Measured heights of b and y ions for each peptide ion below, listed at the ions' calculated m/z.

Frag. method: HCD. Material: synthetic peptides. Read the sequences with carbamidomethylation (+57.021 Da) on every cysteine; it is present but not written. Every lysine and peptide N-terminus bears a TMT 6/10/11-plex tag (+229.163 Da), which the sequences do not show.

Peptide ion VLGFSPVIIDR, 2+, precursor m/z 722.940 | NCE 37
175.119	100	y1
290.146	6	y2
329.239	73	b1
403.230	6	y3
442.323	31	b2
499.344	19	b3
516.314	6	y4
646.413	23	b4
712.435	15	y6
733.445	44	b5
799.467	13	y7
929.566	38	b7
946.536	10	y8
1003.557	44	y9
1042.650	17	b8
1116.641	63	y10
1155.734	4	b9
1270.761	17	b10

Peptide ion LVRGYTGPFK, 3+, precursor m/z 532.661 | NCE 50
299.716	13	b3++
310.702	4	y3++
328.226	5	b4++
343.254	100	b1
376.276	60	y1
409.758	2	b5++
442.323	46	b2
460.282	1	b6++
488.793	6	b7++
523.344	54	y2
537.319	2	b8++
598.424	4	b3
620.397	16	y3
655.445	4	b4
677.418	16	y4
778.466	5	y5
818.509	2	b5
919.556	3	b6
941.529	3	y6
976.578	4	b7
998.551	2	y7
1220.699	1	b9

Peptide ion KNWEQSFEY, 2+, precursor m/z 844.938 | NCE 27
508.800	10	b4++
572.829	21	b5++
587.428	3	b1
616.345	32	b6++
673.283	1	y5
689.880	37	b7++
701.471	3	b2
754.401	100	b8++
887.550	2	b3
1016.593	7	b4
1144.651	5	b5
1231.684	4	b6
1378.752	2	b7

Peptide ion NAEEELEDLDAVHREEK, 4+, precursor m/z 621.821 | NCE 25
344.213	1	b1
366.547	5	y7+++
376.276	2	y1
395.735	7	y4++
404.889	3	y8+++
415.250	7	b2
442.584	10	y9+++
464.264	15	y5++
480.926	11	y10+++
505.318	2	y2
513.798	13	y6++
523.941	20	y11+++
544.293	23	b3
549.317	31	y7++
561.635	22	y12+++
604.649	5	y13+++
606.830	87	y8++
634.361	2	y3
647.664	3	y14+++
660.655	1	b15+++
663.372	40	y9++
673.335	31	b4
703.669	1	b16+++
720.886	100	y10++
785.407	86	y11++
802.378	78	b5
841.949	20	y12++
847.907	1	b13++
906.470	5	y13++
915.462	16	b6
1044.505	3	b7
1159.532	6	b8

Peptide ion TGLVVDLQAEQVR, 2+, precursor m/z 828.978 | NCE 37
175.119	67	y1
274.187	6	y2
331.218	33	b1
388.239	33	b2
402.246	22	y3
501.323	61	b3
600.392	50	b4
602.326	22	y5
699.460	22	b5
730.384	6	y6
814.487	78	b6
843.468	100	y7
927.571	17	b7
958.495	17	y8
1055.630	11	b8
1057.564	17	y9
1126.667	11	b9
1156.632	11	y10
1326.738	11	y12